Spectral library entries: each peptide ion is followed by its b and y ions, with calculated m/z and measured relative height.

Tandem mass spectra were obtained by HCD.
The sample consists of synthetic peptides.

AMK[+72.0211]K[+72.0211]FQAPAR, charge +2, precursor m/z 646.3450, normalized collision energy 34
175.119 (19) "y1+"
203.085 (7) "b2+"
246.156 (3) "y2+"
343.209 (40) "y3+"
403.201 (33) "b3+"
414.246 (33) "y4+"
445.248 (2) "y7++"
542.305 (33) "y5+"
545.306 (12) "y8++"
603.317 (5) "b4+"
610.826 (1) "y9++"
689.373 (100) "y6+"
750.385 (1) "b5+"
878.444 (1) "b6+"
889.489 (90) "y7+"
949.481 (1) "b7+"
1089.605 (52) "y8+"
1220.646 (1) "y9+"

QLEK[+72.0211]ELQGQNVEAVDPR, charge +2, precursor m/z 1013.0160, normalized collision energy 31
175.119 (5) "y1+"
242.150 (7) "b2+"
272.172 (100) "y2+"
371.193 (11) "b3+"
387.199 (8) "y3+"
450.233 (1) "y8++"
486.267 (3) "y4+"
557.304 (7) "y5+"
571.309 (5) "b4+"
606.802 (1) "y11++"
620.812 (1) "b10++"
686.347 (5) "y6+"
700.351 (3) "b5+"
785.415 (3) "y7+"
813.435 (3) "b6+"
899.458 (2) "y8+"
941.494 (2) "b7+"
998.515 (2) "b8+"
1027.517 (3) "y9+"
1084.538 (14) "y10+"
1126.574 (1) "b9+"
1212.597 (2) "y11+"
1325.681 (3) "y12+"
1454.723 (5) "y13+"
1654.839 (1) "y14+"
1783.882 (1) "y15+"

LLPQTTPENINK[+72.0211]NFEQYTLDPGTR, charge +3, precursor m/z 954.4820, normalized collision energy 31
175.119 (26) "y1+"
215.624 (1) "y4++"
227.175 (13) "b2+"
276.167 (4) "y2+"
430.241 (100) "y4+"
525.764 (1) "y9++"
545.268 (20) "y5+"
553.334 (2) "b5+"
654.382 (6) "b6+"
658.352 (9) "y6+"
711.385 (5) "b12++"
759.400 (22) "y7+"
841.941 (1) "b14++"
877.921 (2) "y14++"
880.477 (1) "b8+"
906.462 (4) "b15++"
922.463 (19) "y8+"
934.463 (5) "y15++"
994.520 (2) "b9+"
1050.521 (14) "y9+"
1102.547 (4) "b18++"
1104.532 (3) "y18++"
1107.604 (1) "b10+"
1179.564 (5) "y10+"
1205.580 (2) "y20++"
1293.640 (2) "b22++"
1326.632 (1) "y11+"
1440.675 (1) "y12+"
1535.806 (1) "b13+"

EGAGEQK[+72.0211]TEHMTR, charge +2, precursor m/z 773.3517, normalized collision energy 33
175.119 (18) "y1+"
187.071 (34) "b2+"
258.108 (21) "b3+"
276.167 (28) "y2+"
315.130 (10) "b4+"
407.207 (34) "y3+"
487.740 (6) "y7++"
544.266 (49) "y4+"
551.769 (10) "y8++"
644.801 (17) "y10++"
673.309 (32) "y5+"
680.320 (9) "y11++"
708.830 (13) "y12++"
774.356 (100) "y6+"
974.472 (51) "y7+"
1102.531 (37) "y8+"
1231.574 (12) "y9+"
1288.595 (18) "y10+"

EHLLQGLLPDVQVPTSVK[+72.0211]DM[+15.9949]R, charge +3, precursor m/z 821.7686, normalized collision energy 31
175.119 (12) "y1+"
267.109 (9) "b2+"
311.171 (2) "b5++"
322.154 (15) "y2+"
380.193 (27) "b3+"
396.224 (6) "b7++"
437.181 (2) "y3+"
452.766 (2) "b8++"
493.277 (6) "b4+"
511.253 (38) "y8++"
608.340 (7) "b11++"
621.336 (8) "b5+"
637.297 (7) "y4+"
672.370 (6) "b12++"
736.366 (6) "y5+"
780.390 (11) "y13++"
791.441 (25) "b7+"
823.398 (4) "y6+"
904.525 (63) "b8+"
924.445 (5) "y7+"
1021.498 (100) "y8+"
1042.556 (1) "y18++"
1116.605 (5) "b10+"
1120.567 (1) "y9+"
1215.673 (12) "b11+"
1343.732 (7) "b12+"

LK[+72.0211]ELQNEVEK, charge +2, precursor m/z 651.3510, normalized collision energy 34
147.113 (18) "y1+"
276.155 (10) "y2+"
314.207 (43) "b2+"
375.224 (10) "y3+"
443.250 (27) "b3+"
504.266 (7) "y4+"
556.334 (3) "b4+"
594.809 (10) "y9++"
618.309 (25) "y5+"
684.393 (2) "b5+"
746.368 (20) "y6+"
859.452 (47) "y7+"
927.478 (2) "b7+"
988.495 (100) "y8+"
1188.611 (14) "y9+"

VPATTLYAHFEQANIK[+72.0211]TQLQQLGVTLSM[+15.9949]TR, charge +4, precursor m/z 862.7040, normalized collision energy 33
175.119 (20) "y1+"
197.128 (14) "b2+"
212.105 (5) "y3++"
268.166 (7) "b3+"
276.167 (6) "y2+"
369.213 (6) "b4+"
412.221 (7) "y7++"
423.202 (7) "y3+"
510.234 (21) "y4+"
619.656 (4) "b16+++"
623.318 (31) "y5+"
653.339 (9) "b17+++"
679.841 (12) "b12++"
715.359 (13) "b13++"
724.366 (58) "y6+"
733.720 (5) "b19+++"
772.381 (55) "b14++"
817.445 (25) "b8+"
819.092 (6) "b21+++"
823.434 (12) "y7+"
828.923 (29) "b15++"
880.456 (100) "y8+"
928.981 (10) "b16++"
954.504 (10) "b9+"
979.505 (4) "b17++"
993.518 (40) "y25+++"
993.540 (40) "y9+"
1043.534 (5) "b18++"
1100.076 (5) "b19++"
1101.573 (8) "b10+"
1121.598 (28) "y10+"
1230.615 (10) "b11+"
1249.657 (13) "y11+"
1358.674 (9) "b12+"
1429.711 (10) "b13+"
1543.754 (14) "b14+"
1656.838 (20) "b15+"
1674.866 (10) "y29++"

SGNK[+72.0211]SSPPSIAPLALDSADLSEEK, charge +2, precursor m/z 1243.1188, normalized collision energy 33
147.113 (16) "y1+"
259.104 (17) "b3+"
276.155 (21) "y2+"
459.220 (81) "b4+"
492.230 (37) "y4+"
546.252 (26) "b5+"
605.314 (52) "y5+"
633.284 (18) "b6+"
720.341 (17) "y6+"
878.410 (46) "y8+"
926.981 (42) "y18++"
993.437 (20) "y9+"
1177.558 (32) "y11+"
1387.695 (100) "y13+"
1458.732 (67) "y14+"

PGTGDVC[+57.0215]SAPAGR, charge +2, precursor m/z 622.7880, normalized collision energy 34
155.081 (68) "b2+"
175.119 (99) "y1+"
232.140 (10) "y2+"
256.129 (32) "b3+"
313.151 (96) "b4+"
400.230 (77) "y4+"
428.178 (89) "b5+"
471.267 (29) "y5+"
558.299 (89) "y6+"
574.262 (79) "y12++"
718.330 (100) "y7+"
817.398 (53) "y8+"
932.425 (13) "y9+"
989.447 (20) "y10+"

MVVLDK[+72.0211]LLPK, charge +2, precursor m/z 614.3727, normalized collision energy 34
147.113 (16) "y1+"
231.116 (100) "b2+"
244.166 (79) "y2+"
330.185 (18) "b3+"
357.250 (27) "y3+"
443.269 (2) "b4+"
449.784 (4) "y7++"
470.334 (7) "y4+"
670.450 (14) "y5+"
785.477 (46) "y6+"
898.561 (56) "y7+"
997.629 (65) "y8+"
1096.698 (9) "y9+"

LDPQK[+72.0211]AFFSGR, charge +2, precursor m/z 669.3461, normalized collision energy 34
175.119 (46) "y1+"
229.118 (16) "b2+"
232.140 (12) "y2+"
319.172 (16) "y3+"
363.195 (9) "b6++"
454.230 (9) "b4+"
466.241 (41) "y4+"
506.764 (7) "y8++"
555.291 (100) "y9++"
613.309 (47) "y5+"
684.346 (81) "y6+"
884.462 (96) "y7+"
1012.521 (38) "y8+"
1109.574 (44) "y9+"

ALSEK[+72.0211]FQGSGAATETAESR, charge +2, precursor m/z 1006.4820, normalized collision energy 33
175.119 (14) "y1+"
185.128 (9) "b2+"
262.151 (24) "y2+"
272.160 (12) "b3+"
391.194 (9) "y3+"
401.203 (5) "b4+"
462.231 (9) "y4+"
563.278 (23) "y5+"
601.319 (7) "b5+"
692.321 (15) "y6+"
748.388 (6) "b6+"
793.369 (23) "y7+"
864.406 (16) "y8+"
935.443 (10) "y9+"
992.464 (44) "y10+"
1079.496 (26) "y11+"
1136.518 (100) "y12+"
1264.576 (59) "y13+"
1411.645 (81) "y14+"
1611.761 (10) "y15+"